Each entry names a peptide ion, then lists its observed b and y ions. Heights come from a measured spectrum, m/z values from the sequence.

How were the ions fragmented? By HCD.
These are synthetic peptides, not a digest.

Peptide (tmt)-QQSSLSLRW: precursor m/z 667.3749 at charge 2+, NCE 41
205.097 23 y1
358.229 60 b1
361.198 13 y2
486.287 47 b2
561.314 10 y4
565.330 19 b8²⁺
573.319 53 b3
660.351 100 b4
674.398 8 y5
761.430 10 y6
773.435 70 b5
848.462 24 y7
860.468 93 b6
973.552 41 b7
976.521 38 y8

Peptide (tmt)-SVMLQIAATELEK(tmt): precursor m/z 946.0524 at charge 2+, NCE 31
317.202 33 b1
376.276 56 y1
416.271 44 b2
505.318 22 y2
547.311 78 b3
618.402 33 y3
660.395 67 b4
747.445 22 y4
788.454 100 b5
848.493 33 y5
901.538 78 b6
919.530 56 y6
972.575 56 b7
990.567 100 y7
1043.612 33 b8
1103.651 56 y8
1144.660 11 b9
1231.710 44 y9
1273.702 11 b10
1344.794 33 y10
1475.834 22 y11
1515.829 11 b12

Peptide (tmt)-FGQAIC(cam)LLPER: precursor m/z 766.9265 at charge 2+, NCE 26
175.119 71 y1
377.239 48 b1
401.214 55 y3
434.260 15 b2
514.298 15 y4
562.319 26 b3
627.382 7 y5
633.356 24 b4
746.440 40 b5
787.413 27 y6
900.497 16 y7
906.471 22 b6
971.534 23 y8
1019.555 48 b7
1099.593 11 y9
1132.639 100 b8
1156.614 55 y10
1358.734 42 b10

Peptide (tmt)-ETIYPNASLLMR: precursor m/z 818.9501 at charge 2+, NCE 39
175.119 48 y1
306.159 7 y2
359.213 54 b1
419.243 7 y3
460.260 61 b2
532.328 5 y4
573.345 64 b3
619.360 7 y5
690.397 8 y6
736.408 100 b4
901.492 70 y8
947.504 11 b6
1018.541 9 b7
1064.556 34 y9
1105.573 13 b8
1177.640 15 y10
1218.657 5 b9
1278.688 39 y11
1331.741 6 b10
1462.781 7 b11

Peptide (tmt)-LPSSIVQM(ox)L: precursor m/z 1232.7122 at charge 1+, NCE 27
279.137 4 y2
343.254 49 b1
407.196 9 y3
440.307 6 b2
527.339 11 b3
614.371 22 b4
727.455 57 b5
826.524 100 b6
890.465 85 y8
954.582 68 b7
1101.618 29 b8

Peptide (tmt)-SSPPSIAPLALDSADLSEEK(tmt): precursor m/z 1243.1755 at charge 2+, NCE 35
317.202 34 b1
376.276 37 y1
404.234 75 b2
501.287 4 b3
505.318 33 y2
634.361 20 y3
685.372 45 b5
721.393 34 y4
798.456 67 b6
808.933 2 y13²⁺
834.477 71 y5
844.451 2 y14²⁺
869.493 90 b7
949.504 20 y6
966.546 4 b8
993.036 3 y17²⁺
1020.541 11 y7
1041.562 58 y18²⁺
1079.630 14 b9
1085.078 3 y19²⁺
1107.573 63 y8
1150.667 15 b10
1222.600 31 y9
1263.751 9 b11
1335.684 29 y10
1378.778 21 b12
1406.721 23 y11
1465.810 5 b13
1519.805 8 y12
1536.847 3 b14
1616.858 100 y13
1651.874 18 b15
1687.895 45 y14
1764.958 4 b16
1800.979 7 y15
1888.011 5 y16
1981.033 3 b18
1985.064 13 y17

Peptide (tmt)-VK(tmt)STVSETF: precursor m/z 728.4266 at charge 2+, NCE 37
166.086 19 y1
267.134 21 y2
329.239 15 b1
437.792 63 b4²⁺
487.326 49 b5²⁺
530.842 68 b6²⁺
595.363 100 b7²⁺
645.887 33 b8²⁺
686.497 9 b2
773.529 7 b3
874.576 16 b4
973.645 11 b5
1060.677 10 b6
1127.615 9 y8
1189.719 9 b7

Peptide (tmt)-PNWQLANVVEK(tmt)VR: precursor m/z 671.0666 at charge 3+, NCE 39
175.119 81 y1
274.187 8 y2
316.226 24 y3²⁺
380.748 8 y4²⁺
430.282 12 y5²⁺
441.266 58 b2
479.816 13 y6²⁺
536.837 18 y7²⁺
572.356 22 y8²⁺
627.345 43 b3
628.898 20 y9²⁺
631.445 19 y3
692.927 14 y10²⁺
755.404 100 b4
760.488 24 y4
785.967 18 y11²⁺
842.988 9 y12²⁺
859.556 38 y5
868.488 30 b5
869.506 27 b11²⁺
919.040 34 b12²⁺
939.525 18 b6
958.625 13 y6
1053.568 21 b7
1072.668 20 y7
1143.705 29 y8
1152.636 6 b8
1256.789 20 y9
1384.847 9 y10

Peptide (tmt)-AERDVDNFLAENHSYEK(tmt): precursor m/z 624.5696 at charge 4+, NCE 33
376.276 25 y1
446.740 15 y5²⁺
458.240 55 b6²⁺
503.761 15 y6²⁺
505.318 35 y2
515.262 10 b7²⁺
565.944 15 y12³⁺
580.955 25 b13³⁺
588.796 15 b8²⁺
603.801 5 y8²⁺
609.966 40 b14³⁺
645.338 25 b9²⁺
664.320 5 b15³⁺
668.382 70 y3
680.857 25 b10²⁺
745.378 55 b11²⁺
755.414 70 y4
790.899 10 y11²⁺
802.399 100 b12²⁺

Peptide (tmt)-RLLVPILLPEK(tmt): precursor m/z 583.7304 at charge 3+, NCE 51
193.639 35 b1²⁺
250.181 17 b2²⁺
301.689 6 y3²⁺
306.723 26 b3²⁺
356.258 21 b4²⁺
376.276 81 y1
386.271 32 b1
404.784 100 b5²⁺
461.326 15 b6²⁺
499.355 17 b2
505.318 68 y2
602.371 99 y3
612.439 51 b3
711.508 53 b4
715.455 10 y4
808.561 13 b5
828.539 4 y5
921.645 23 b6
1034.729 4 b7

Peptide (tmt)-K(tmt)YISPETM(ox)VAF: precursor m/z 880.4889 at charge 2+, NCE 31
166.086 3 y1
237.123 4 y2
483.227 1 y4
587.428 6 b1
588.855 24 b6²⁺
639.379 58 b7²⁺
712.897 100 b8²⁺
750.491 7 b2
762.431 46 b9²⁺
797.949 27 b10²⁺
810.370 3 y7
863.576 15 b3
950.608 22 b4
1176.703 12 b6
1277.751 8 b7
1424.786 4 b8

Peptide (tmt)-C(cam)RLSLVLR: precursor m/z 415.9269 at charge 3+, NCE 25
175.119 100 y1
273.655 67 b2²⁺
387.271 33 y3
479.789 100 b6²⁺
536.331 100 b7²⁺
587.388 33 y5